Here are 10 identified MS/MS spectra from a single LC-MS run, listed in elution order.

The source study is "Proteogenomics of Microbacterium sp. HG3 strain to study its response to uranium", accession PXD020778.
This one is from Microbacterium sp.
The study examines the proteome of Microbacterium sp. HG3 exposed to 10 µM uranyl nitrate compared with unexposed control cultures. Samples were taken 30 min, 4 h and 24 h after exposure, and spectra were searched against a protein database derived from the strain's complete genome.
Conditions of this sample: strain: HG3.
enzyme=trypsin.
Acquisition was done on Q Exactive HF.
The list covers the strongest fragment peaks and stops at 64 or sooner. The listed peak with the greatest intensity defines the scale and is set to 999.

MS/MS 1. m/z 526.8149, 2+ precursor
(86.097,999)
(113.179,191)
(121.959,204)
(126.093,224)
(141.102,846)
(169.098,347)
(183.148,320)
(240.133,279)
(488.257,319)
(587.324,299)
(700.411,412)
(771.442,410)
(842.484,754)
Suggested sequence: LPAALVQGQR (confidence 0.99)
Cleavages seen: 5 of 9
Fragment matches:
* 86.097 = immonium L/I
* 141.102 = int(PA-CO)
* 842.484 = y8
* 700.411 = y6
* 771.442 = y7
* 169.098 = int(PA)
* 183.148 = a2
* 488.257 = y4
* 587.324 = y5
* 240.133 = int(PAA)

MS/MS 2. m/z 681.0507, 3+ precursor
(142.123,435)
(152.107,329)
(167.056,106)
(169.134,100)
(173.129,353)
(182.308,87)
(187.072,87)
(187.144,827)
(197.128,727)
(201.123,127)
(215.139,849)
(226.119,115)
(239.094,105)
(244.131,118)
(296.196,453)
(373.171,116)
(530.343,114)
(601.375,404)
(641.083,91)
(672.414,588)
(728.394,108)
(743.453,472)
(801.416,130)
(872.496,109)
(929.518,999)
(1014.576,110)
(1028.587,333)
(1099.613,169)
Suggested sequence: LTVSGIDKQAVGEAAANIRK (confidence 0.90)
Cleavages seen: 9 of 19
Fragment matches:
* 929.518 = y9
* 215.139 = b2
* 187.144 = a2
* 197.128 = b2-H2O
* 672.414 = y6
* 743.453 = y7
* 296.196 = b3-H2O
* 601.375 = y5
* 173.129 = int(TV-CO)
* 1028.587 = y10
* 1099.613 = y11
* 201.123 = int(TV)
* 244.131 = int(DK)
* 373.171 = int(SGID)
* 530.343 = y4
* 872.496 = y8
* 187.072 = int(GE)

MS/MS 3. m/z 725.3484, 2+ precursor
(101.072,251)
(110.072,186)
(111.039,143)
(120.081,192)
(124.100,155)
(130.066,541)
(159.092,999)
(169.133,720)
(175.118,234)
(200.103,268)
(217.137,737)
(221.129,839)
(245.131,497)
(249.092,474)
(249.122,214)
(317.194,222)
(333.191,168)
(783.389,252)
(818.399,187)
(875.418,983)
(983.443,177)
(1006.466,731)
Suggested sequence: LMAQMGADVTDAAR (confidence 0.90)
Cleavages seen: 6 of 13
Fragment matches:
* 875.418 = y9
* 217.137 = a2
* 1006.466 = y10
* 245.131 = b2
* 101.072 = immonium Q
* 175.118 = y1
* 317.194 = y3
* 818.399 = y8

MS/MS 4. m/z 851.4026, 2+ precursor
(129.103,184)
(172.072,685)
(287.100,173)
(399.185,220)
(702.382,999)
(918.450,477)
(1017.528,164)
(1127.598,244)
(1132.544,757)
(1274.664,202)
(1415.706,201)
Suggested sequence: NGDPSVDVTDPTSIER (confidence 0.90)
Cleavages seen: 6 of 15
Fragment matches:
* 702.382 = y6
* 1132.544 = y10
* 172.072 = b2
* 918.450 = y8
* 1415.706 = y13
* 287.100 = b3
* 1017.528 = y9

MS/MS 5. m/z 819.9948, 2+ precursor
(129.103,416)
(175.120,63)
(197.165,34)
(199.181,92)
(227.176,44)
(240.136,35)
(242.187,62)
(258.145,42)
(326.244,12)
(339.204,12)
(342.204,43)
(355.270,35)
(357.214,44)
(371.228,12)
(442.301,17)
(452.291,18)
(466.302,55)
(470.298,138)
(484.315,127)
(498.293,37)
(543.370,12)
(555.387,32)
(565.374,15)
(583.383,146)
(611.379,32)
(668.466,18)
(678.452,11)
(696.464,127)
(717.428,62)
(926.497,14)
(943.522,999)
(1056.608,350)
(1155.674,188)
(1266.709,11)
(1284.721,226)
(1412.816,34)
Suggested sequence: ILKEVLPESSGVIVR (confidence 0.99)
Cleavages seen: 7 of 14
Fragment matches:
* 943.522 = y9
* 1056.608 = y10
* 1284.721 = y12
* 1155.674 = y11
* 583.383 = b5
* 470.298 = int(LKEV)
* 696.464 = b6
* 484.315 = b4
* 199.181 = a2
* 175.120 = y1
* 242.187 = int(LK)
* 717.428 = y7
* 466.302 = b4-H2O
* 227.176 = b2
* 357.214 = int(KEV)
* 342.204 = int(EVL)
* 258.145 = int(KE)
* 240.136 = int(KE-H2O)
* 355.270 = b3
* 1412.816 = y13
* 555.387 = a5
* 565.374 = b5-H2O
* 926.497 = y9-NH3
* 371.228 = int(LKE)
* 339.204 = int(KEV-H2O)
* 1266.709 = y12-H2O
* 678.452 = b6-H2O

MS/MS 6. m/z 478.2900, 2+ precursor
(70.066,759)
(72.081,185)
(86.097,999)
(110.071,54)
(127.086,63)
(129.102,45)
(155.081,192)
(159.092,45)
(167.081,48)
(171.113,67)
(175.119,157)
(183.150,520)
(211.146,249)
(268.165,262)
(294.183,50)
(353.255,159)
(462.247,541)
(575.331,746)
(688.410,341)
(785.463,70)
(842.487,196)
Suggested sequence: LGPLLWTR (confidence 0.99)
Cleavages seen: 6 of 7
Fragment matches:
* 86.097 = immonium L/I
* 70.066 = immonium P
* 575.331 = y4
* 462.247 = y3
* 183.150 = int(PL-CO)
* 688.410 = y5
* 268.165 = b3
* 211.146 = int(PL)
* 842.487 = y7
* 155.081 = int(GP)
* 175.119 = y1
* 785.463 = y6
* 171.113 = b2
* 127.086 = int(GP-CO)
* 159.092 = immonium W

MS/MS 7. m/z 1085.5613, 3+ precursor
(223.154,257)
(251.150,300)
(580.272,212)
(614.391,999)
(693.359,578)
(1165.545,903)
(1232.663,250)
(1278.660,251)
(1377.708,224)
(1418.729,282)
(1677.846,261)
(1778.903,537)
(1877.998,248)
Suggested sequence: HIDDVITAGADGIVVTGTTGETSTLTDPEKLK (confidence 0.90)
Cleavages seen: 10 of 31
Fragment matches:
* 614.391 = y5
* 1165.545 = b12
* 693.359 = b6
* 1778.903 = y17
* 251.150 = b2
* 1418.729 = y13
* 1677.846 = y16
* 223.154 = a2
* 1232.663 = y11
* 1877.998 = y18
* 1377.708 = b14
* 580.272 = b5

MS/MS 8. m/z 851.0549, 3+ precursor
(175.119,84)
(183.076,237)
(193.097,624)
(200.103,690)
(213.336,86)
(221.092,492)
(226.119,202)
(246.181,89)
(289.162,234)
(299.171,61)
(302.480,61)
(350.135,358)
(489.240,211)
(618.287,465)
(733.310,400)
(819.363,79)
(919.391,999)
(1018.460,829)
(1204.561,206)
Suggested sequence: GYEVDSSVIDGPQSVVWDEAENR (confidence 0.90)
Cleavages seen: 10 of 22
Fragment matches:
* 919.391 = y7
* 1018.460 = y8
* 193.097 = a2
* 221.092 = b2
* 618.287 = y5
* 733.310 = y6
* 350.135 = b3
* 289.162 = y2
* 489.240 = y4
* 1204.561 = y10
* 226.119 = int(PQ)
* 175.119 = y1

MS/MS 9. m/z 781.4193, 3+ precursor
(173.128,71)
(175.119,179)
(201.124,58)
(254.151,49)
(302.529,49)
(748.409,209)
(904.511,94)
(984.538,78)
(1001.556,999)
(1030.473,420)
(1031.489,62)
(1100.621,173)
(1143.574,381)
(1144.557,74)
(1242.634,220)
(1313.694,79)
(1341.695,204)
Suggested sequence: DRTTALEADGLVVPGVGAFQAVR (confidence 0.90)
Cleavages seen: 7 of 22
Fragment matches:
* 1001.556 = y10
* 1030.473 = b10
* 1143.574 = b11
* 1242.634 = b12
* 748.409 = y7
* 1341.695 = b13
* 175.119 = y1
* 1100.621 = y11
* 904.511 = y9
* 984.538 = y10-NH3
* 254.151 = int(VPG)

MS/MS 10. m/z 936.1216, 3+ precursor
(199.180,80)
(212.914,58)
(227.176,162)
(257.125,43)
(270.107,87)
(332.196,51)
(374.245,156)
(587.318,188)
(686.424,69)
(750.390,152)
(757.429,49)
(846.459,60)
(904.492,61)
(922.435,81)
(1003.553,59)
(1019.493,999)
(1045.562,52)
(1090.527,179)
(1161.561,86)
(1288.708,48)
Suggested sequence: LIFLAGAC[Carbamidomethyl]PLNDDGSTAAPGDYAAQAAR (confidence 0.90)
Cleavages seen: 10 of 27
Fragment matches:
* 1019.493 = y10
* 587.318 = y6
* 1090.527 = y11
* 227.176 = b2
* 374.245 = b3
* 750.390 = y7
* 270.107 = int(PGD)
* 1161.561 = y12
* 922.435 = y9
* 199.180 = a2
* 686.424 = b7
* 846.459 = b8
* 332.196 = int(FLA)